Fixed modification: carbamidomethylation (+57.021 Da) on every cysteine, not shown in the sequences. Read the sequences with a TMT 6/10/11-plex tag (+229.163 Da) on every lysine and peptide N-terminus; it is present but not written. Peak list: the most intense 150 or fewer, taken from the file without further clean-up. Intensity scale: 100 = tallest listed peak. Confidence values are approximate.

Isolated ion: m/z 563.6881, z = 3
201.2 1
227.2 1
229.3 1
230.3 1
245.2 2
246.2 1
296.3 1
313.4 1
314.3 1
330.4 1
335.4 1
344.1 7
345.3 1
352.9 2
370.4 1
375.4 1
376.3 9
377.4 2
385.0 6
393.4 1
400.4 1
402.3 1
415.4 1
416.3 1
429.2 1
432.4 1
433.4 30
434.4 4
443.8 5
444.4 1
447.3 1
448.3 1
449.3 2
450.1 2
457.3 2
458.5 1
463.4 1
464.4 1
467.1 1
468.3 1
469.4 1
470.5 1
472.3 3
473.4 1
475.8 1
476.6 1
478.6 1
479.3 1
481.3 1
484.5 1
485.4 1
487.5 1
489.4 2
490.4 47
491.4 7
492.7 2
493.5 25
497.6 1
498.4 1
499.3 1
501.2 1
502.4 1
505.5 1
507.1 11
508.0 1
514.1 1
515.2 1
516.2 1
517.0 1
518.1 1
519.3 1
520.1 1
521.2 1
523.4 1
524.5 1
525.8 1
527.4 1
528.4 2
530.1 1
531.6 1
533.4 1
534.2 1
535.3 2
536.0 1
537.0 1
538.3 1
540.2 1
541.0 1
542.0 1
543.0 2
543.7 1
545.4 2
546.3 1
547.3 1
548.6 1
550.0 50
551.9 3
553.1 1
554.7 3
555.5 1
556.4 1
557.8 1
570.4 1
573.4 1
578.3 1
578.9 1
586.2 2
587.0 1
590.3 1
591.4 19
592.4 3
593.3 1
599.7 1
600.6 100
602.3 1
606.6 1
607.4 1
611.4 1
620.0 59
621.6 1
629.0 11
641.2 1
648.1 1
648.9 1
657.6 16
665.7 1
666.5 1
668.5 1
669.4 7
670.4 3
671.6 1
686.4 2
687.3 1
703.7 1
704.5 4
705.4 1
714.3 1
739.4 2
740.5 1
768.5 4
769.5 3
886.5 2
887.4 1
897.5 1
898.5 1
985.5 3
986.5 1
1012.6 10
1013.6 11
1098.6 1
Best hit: VPQ[Deamidated]IAFVITGGK
Match confidence: 85%
Calculated mass: 1688.0278 Da | Precursor error: +8.7 ppm | Explained intensity: 73% | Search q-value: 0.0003 | Species: Homo sapiens | Measured neutral mass: 1688.042 Da | Order taken from the database: V1-F6
Assignments: 352.9 y5++, 376.3 y1, 377.4 y1 M+1, 433.4 y2, 434.4 y2 M+1, 443.8 b6++, 472.3 y3-H2O, 473.4 y3-H2O M+1, 490.4 y3, 491.4 y3 M+1, 493.5 b7++, 550.0 b8++, 591.4 y4, 592.4 y4 M+1, 600.6 b9++, 620.0 b10-H2O++, 629.0 b10++, 657.6 b11++, 704.5 y5, 705.4 y5 M+1, 886.5 b6, 887.4 b6 M+1, 985.5 b7, 986.5 b7 M+1

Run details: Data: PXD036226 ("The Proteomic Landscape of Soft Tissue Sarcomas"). The sample was prepared from Homo sapiens. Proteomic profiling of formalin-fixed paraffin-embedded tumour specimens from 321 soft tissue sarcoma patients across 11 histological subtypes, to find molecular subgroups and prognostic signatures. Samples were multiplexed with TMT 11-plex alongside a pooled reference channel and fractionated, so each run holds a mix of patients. Experimental condition: material: formalin-fixed paraffin-embedded tumour tissue; clinical group: soft tissue sarcoma; mixed: 10 sarcoma patient samples plus pooled reference; fraction: high-pH fraction 05. Digested with trypsin. Mass spectrometer: Orbitrap Fusion Lumos. Fragmentation method: CID. Fragments were measured at unit resolution, so match them within 0.5 m/z.